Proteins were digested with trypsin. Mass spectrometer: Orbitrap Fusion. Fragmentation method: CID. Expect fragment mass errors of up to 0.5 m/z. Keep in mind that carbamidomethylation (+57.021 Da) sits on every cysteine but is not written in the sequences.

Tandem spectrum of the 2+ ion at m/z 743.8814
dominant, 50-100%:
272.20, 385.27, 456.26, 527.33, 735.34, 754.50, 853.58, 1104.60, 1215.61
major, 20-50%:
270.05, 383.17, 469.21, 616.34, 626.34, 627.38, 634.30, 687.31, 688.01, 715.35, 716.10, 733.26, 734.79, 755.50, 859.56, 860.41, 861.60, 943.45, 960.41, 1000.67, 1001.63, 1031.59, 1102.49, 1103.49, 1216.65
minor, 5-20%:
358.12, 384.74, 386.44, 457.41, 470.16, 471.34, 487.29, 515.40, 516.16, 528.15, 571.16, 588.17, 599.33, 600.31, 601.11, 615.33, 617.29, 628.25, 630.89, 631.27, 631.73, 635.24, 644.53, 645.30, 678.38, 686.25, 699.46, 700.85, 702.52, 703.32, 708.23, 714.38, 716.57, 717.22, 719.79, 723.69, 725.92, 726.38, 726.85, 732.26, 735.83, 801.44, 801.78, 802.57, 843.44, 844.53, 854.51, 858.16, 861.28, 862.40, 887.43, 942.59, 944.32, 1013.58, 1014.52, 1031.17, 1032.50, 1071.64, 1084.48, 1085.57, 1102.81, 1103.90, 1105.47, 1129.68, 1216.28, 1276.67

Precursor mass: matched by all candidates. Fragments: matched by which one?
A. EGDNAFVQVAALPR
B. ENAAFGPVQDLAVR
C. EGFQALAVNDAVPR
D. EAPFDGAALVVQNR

Choice A (EGDNAFVQVAALPR). Ion matches (b and y): 17 for A, 2 for B, 4 for C and 4 for D.

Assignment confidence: 99%
Explained peaks:
- y2, 272.20
- y3, 385.27
- y3 M+1, 386.44
- y4, 456.26
- y4 M+1, 457.41
- b5-H2O, 469.21
- b5, 487.29
- y5, 527.33
- y5 M+1, 528.15
- b6-H2O, 616.34
- y6, 626.34
- b6, 634.30
- b6 M+1, 635.24
- b7-H2O, 715.35
- b7, 733.26
- y7, 754.50
- y7 M+1, 755.50
- y8, 853.58
- y8 M+1, 854.51
- b9-NH3, 943.45
- b9-NH3 M+1, 944.32
- b9, 960.41
- y9, 1000.67
- y9 M+1, 1001.63
- b10, 1031.59
- b10 M+1, 1032.50
- y10, 1071.64
- b11-H2O, 1084.48
- b11, 1102.49
- b12, 1215.61